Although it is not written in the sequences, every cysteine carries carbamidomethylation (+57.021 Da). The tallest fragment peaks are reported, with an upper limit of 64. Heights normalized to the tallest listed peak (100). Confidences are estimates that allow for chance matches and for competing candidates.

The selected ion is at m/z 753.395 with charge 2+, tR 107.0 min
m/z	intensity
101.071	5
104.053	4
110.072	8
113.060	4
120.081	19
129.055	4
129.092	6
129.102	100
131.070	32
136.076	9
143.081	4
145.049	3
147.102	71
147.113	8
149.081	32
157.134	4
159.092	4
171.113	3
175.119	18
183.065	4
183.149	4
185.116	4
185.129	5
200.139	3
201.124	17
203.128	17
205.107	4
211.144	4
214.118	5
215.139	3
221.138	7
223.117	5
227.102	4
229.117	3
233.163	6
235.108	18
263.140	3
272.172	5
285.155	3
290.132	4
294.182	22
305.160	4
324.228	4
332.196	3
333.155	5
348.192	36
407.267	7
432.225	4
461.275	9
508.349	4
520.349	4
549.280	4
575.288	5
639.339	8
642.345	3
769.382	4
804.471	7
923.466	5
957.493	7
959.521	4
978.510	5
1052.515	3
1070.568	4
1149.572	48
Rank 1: DIKPENFLLTCR - near certain, 99%
Chemical formula: C66H108N18O20S; Cleavages seen: 7 of 11; Neutral mass: 1504.775 Da; Order taken from the database: D1-I2, N6-L8, T10-C11
Peaks accounted for: 175.119 (y1), 549.280 (y4), 923.466 (y7), 1052.515 (y8), 1149.572 (y9), 575.288 (y9 2+), 639.339 (y10 2+), 229.117 (b2), 957.493 (b8), 1070.568 (b9), 201.124 (a2), 120.081 (F immonium)

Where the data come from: This sample is of Chlamydomonas reinhardtii origin. Digestion: trypsin. MS2 spectra: HCD, acquired on Q Exactive HF.